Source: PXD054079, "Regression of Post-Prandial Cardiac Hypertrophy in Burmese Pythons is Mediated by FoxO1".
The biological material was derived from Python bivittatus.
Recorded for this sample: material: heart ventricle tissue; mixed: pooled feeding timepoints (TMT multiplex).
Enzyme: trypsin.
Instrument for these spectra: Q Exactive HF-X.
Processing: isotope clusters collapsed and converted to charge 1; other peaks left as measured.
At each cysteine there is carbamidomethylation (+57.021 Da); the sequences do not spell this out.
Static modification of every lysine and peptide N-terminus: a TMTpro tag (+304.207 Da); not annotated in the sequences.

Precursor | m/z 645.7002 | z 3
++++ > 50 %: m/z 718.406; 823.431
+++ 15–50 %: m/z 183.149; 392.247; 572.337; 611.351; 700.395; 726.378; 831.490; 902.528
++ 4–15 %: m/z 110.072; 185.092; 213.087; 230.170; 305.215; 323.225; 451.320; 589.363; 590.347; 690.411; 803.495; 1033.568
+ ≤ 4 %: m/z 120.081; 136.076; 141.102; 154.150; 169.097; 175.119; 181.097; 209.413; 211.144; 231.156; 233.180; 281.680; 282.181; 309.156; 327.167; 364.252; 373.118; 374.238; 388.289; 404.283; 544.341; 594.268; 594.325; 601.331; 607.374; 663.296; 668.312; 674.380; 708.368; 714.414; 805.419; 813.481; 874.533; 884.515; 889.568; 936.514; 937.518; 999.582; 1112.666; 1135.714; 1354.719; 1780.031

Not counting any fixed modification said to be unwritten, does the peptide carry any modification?
No modifications to list.

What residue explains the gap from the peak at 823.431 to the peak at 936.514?
Gap: 113.083 | Match: leucine or isoleucine (L/I) | Residue mass: 113.084

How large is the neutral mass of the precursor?
It comes to 1934.079 Da, via (m/z − 1.00728) × 3.

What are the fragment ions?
{"AP-CO internal": 141.102, "AP internal": 169.097, "PI-CO internal": 183.149, "PD-CO internal": 185.092, "PI internal": 211.144, "PD internal": 213.087, "IAP internal": 282.181, "intact tag": 305.215, "PTQ-H2O internal": 309.156, "PTQ internal": 327.167, "a1": 364.252, "PDC internal": 373.118, "b1": 392.247, "y1": 451.320, "b3-H2O": 572.337, "b3": 590.347, "y2-NH3": 594.325, "y2": 611.351, "a4": 690.411, "b4-H2O": 700.395, "y3-H2O": 708.368, "b4": 718.406, "y3": 726.378, "a5": 803.495, "y4-H2O": 805.419, "b5-H2O": 813.481, "y4": 823.431, "b5": 831.490, "a6": 874.533, "b6-H2O": 884.515, "b6": 902.528, "y5": 936.514, "b7": 999.582, "y6": 1033.568, "b8": 1112.666}

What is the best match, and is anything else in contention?
SPTQIAPIPDCK - 0.99